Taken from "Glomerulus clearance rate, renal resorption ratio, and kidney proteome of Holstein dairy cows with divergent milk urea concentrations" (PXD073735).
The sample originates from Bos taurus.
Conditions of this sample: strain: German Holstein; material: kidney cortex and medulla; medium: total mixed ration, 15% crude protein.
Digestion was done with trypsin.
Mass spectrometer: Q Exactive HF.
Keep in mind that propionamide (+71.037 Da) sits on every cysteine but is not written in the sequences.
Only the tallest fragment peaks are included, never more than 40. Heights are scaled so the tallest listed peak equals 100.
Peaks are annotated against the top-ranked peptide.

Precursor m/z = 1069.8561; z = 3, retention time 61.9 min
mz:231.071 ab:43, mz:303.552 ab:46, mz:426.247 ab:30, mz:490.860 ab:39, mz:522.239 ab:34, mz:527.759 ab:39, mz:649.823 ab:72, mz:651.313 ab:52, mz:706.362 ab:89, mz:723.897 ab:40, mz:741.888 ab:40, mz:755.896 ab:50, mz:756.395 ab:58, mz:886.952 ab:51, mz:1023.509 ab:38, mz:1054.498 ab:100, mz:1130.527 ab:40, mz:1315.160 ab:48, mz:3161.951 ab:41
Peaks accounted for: 651.313 y7, 527.759 b10^2+, 649.823 b12^2+, 706.362 b13^2+, 755.896 b14^2+, 426.247 b4-64, 756.395 b14^2+ isotope
Interpretation: RVSM(ox)ELGGHAPFIVFDSANVDQAVAGAM(ox)ASK [60%]